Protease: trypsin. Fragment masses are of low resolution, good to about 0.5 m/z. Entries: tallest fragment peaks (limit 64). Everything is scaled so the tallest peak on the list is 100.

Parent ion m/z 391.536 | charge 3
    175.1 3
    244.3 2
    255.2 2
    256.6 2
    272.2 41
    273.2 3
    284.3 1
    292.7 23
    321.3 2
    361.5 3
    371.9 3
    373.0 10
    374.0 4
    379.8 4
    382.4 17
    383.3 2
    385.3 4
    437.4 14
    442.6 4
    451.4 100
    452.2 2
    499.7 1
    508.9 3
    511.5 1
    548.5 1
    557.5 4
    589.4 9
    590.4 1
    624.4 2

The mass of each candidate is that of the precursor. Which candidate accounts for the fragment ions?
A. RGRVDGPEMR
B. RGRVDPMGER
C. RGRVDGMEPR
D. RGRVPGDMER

RGRVDGMEPR (C). Match counts for b and y ions: 6 for A, 6 for B, 8 for C and 3 for D.

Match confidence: 99%
Marked peaks: y1 at 175.1, y2 at 272.2, b5++ at 292.7, b6++ at 321.3, b8++ at 451.4, y9++ at 508.9, y5 at 589.4, y5 M+1 at 590.4